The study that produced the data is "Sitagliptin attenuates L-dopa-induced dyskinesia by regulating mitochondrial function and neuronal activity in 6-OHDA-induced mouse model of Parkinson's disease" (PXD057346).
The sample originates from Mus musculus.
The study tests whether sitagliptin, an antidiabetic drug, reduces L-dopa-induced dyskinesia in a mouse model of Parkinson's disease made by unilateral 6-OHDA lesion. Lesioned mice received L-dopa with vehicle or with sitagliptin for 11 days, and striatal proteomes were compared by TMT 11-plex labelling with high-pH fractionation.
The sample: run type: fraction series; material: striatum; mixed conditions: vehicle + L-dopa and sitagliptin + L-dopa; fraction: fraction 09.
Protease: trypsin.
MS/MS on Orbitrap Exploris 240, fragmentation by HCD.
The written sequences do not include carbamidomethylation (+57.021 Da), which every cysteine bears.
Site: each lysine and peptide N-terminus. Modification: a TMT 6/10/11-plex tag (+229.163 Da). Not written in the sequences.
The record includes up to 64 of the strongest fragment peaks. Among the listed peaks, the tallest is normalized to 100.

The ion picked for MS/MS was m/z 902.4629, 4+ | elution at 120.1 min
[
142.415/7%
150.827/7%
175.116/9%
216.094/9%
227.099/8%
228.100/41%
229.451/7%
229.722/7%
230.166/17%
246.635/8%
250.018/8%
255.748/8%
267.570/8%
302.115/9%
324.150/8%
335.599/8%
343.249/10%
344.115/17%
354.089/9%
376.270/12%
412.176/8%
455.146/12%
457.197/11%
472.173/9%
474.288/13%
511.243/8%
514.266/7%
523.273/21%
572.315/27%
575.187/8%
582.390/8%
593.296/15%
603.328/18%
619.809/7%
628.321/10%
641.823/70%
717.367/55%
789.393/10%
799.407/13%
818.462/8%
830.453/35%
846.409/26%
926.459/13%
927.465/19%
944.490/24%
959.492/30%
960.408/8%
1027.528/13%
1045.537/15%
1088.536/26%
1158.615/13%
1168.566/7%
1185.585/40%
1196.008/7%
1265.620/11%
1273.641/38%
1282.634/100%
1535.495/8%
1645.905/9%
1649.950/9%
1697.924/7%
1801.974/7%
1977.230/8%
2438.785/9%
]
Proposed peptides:
- LMENLNTLDLQNNDLLQIPPELGNCVQLR	99%
Modifications: only the fixed ones
Molecular formula: C152[13C]4H261N42[15N]O50S2
Theoretical neutral mass: 3605.8748 Da
Matched intensity: 66%
Protein match: Leucine-rich repeat-containing protein 40 (Lrrc40, Q9CRC8)
Residues: 540-568
Organism: Mus musculus
Residues the ladder does not order: L10-I18, N24-L28
Fragment annotation: y1 at 175.12, int NT at 216.09, int PE at 227.10, tag ion at 230.17, int PPE at 324.15, b1 at 343.25, int NND at 344.12, int NNDL at 457.20, int QNND at 472.17, b2 at 474.29, int PELGN at 511.24, y10++ at 593.30, b3 at 603.33, y11++ at 641.82, b4 at 717.37, y6 at 789.39, b5 at 830.45, y7 at 846.41, b6-NH3 at 927.47, b6 at 944.49, y8 at 959.49, b7-H2O at 1027.53, b7 at 1045.54, y9 at 1088.54, b8 at 1158.62, y10-NH3 at 1168.57, y10 at 1185.59, y11-NH3 at 1265.62, b9 at 1273.64, y11 at 1282.63